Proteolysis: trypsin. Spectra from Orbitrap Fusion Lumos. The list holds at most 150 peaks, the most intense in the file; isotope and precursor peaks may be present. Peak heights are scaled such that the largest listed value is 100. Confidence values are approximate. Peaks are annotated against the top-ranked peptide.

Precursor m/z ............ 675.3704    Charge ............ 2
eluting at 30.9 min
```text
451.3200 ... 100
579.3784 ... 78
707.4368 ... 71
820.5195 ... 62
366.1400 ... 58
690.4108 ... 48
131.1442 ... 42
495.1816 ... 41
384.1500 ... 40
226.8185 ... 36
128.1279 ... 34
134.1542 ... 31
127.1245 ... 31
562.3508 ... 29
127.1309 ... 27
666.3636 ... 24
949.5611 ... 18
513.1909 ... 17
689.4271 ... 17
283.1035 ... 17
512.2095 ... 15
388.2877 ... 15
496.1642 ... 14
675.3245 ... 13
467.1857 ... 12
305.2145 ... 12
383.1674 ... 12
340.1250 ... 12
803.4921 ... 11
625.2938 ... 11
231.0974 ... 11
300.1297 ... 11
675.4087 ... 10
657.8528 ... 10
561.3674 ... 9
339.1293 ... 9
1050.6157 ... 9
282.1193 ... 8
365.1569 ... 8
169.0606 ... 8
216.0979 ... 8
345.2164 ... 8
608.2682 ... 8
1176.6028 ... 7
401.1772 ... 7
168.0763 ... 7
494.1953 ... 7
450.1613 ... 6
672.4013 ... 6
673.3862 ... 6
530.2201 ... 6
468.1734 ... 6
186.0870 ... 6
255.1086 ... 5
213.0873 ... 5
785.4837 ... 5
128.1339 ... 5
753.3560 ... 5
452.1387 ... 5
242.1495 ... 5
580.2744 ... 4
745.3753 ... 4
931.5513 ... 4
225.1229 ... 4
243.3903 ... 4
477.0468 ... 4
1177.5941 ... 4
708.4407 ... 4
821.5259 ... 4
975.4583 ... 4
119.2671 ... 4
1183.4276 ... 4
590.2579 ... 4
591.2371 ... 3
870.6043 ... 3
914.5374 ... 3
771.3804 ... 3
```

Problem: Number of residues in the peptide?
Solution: Peptide length = 9 residues.

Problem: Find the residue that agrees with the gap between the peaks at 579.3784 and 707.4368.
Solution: Here the gap is 128.0584, a match for glutamine (Q) with its residue mass of 128.0586.

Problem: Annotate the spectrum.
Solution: y1 (451.3200); y2 (579.3784); y3 (707.4368); y4 (820.5195); y5 (949.5611); y6 (1050.6157); b2 (186.0870); b3 (300.1297); b4 (401.1772); b5 (530.2201); y2-H2O (561.3674); y2-NH3 (562.3508); y3-H2O (689.4271); y3-NH3 (690.4108); y4-NH3 (803.4921); y5-H2O (931.5513); b2-H2O (168.0763); b2-NH3 (169.0606); b3-H2O (282.1193); b3-NH3 (283.1035); b4-H2O (383.1674); b4-NH3 (384.1500); b5-H2O (512.2095); b5-NH3 (513.1909); b6-H2O (625.2938); b7-H2O (753.3560); parent-H2O^2 (666.3636); internal TE-H2O (213.0873); internal NT (216.0979); internal TE (231.0974); internal LQ (242.1495); tag ion (305.2145); reporter (127.1245); reporter (127.1309); reporter (128.1279); reporter (128.1339); reporter (131.1442); reporter (134.1542); y3 13C (708.4407); y4 13C (821.5259)

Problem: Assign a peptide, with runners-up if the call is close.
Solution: QGNTELQQK[+304.2071] (99%)

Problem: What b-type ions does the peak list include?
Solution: b2, b3, b4 and b5.

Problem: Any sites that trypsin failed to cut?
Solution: Count: 0.

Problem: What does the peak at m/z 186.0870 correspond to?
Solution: You are looking at b2 at m/z 186.0870, which corresponds to the first 2 residues (QG), charge 1+.

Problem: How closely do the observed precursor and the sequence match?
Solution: Expected m/z 675.3708; deviation -0.7 ppm.